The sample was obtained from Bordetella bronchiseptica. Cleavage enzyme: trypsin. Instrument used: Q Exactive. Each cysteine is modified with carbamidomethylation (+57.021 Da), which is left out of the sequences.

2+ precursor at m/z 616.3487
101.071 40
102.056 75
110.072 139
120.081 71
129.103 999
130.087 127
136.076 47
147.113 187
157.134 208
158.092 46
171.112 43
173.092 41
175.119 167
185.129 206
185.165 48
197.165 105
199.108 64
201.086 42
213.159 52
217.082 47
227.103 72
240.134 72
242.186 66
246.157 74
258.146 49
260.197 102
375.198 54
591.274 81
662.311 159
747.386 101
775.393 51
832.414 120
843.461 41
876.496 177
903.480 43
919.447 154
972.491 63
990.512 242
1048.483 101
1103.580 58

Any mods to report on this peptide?
No.

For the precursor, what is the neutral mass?
From (m/z − 1.00728) × 2 we get 1230.683 Da.

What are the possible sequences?
KISGVGSVDEIK
Probability: 99%

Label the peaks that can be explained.
| m/z | ion |
|---|---|
| 147.113 | y1 +K |
| 260.197 | y2 +I |
| 747.386 | y7 |
| 903.480 | y9 +GV |
| 990.512 | y10 +S |
| 242.186 | b2 +KI |
| 843.461 | b9 |
| 972.491 | b10 +E |
| 129.103 | y1-H2O |
| 130.087 | y1-NH3 |
| 240.134 | internal ISG-H2O |
| 258.146 | internal ISG |
| 102.056 | imm E |
Probable second peptide in the scan: LAESGLATDEAR (2+, m/z 616.81): y1 175.119, b2 185.129, y2 246.157, y3 375.198, y5 591.274, y6 662.311, y7 775.393, y8 832.414, y9 919.447